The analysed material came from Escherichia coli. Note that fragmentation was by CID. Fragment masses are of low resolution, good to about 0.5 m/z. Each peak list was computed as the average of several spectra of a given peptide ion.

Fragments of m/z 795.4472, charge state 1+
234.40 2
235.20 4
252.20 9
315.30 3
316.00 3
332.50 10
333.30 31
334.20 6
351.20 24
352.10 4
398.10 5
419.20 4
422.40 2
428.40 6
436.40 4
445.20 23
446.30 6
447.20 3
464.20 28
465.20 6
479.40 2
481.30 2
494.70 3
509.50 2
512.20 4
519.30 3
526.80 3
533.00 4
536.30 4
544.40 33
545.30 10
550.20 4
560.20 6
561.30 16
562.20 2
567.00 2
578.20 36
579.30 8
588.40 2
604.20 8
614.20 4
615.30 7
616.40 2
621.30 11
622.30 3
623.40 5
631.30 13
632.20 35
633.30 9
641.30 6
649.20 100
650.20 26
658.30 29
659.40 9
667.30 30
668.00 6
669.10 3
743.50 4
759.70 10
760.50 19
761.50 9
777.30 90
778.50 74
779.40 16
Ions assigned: 445.20 (y4) | 544.40 (y5) | 658.30 (y6) | 252.20 (b2) | 351.20 (b3) | 464.20 (b4) | 578.20 (b5) | 649.20 (b6) | 333.30 (b3-H2O) | 631.30 (b6-H2O) | 621.30 (a6) | 777.30 (p-H2O) | 352.10 (b3 13C) | 446.30 (y4 13C) | 465.20 (b4 13C) | 545.30 (y5 13C) | 579.30 (b5 13C) | 650.20 (b6 13C) | 659.40 (y6 13C)
ID: HNVLNAK (prob. 99%)
Modified residues: none | Matched intensity: 58% | Backbone bonds with an ion: 6 of 6 | Protein match: Protein translocase subunit SecA (secA, P10408) | Location: 476-482 | Organism: Escherichia coli | Residues whose order the peaks leave open: none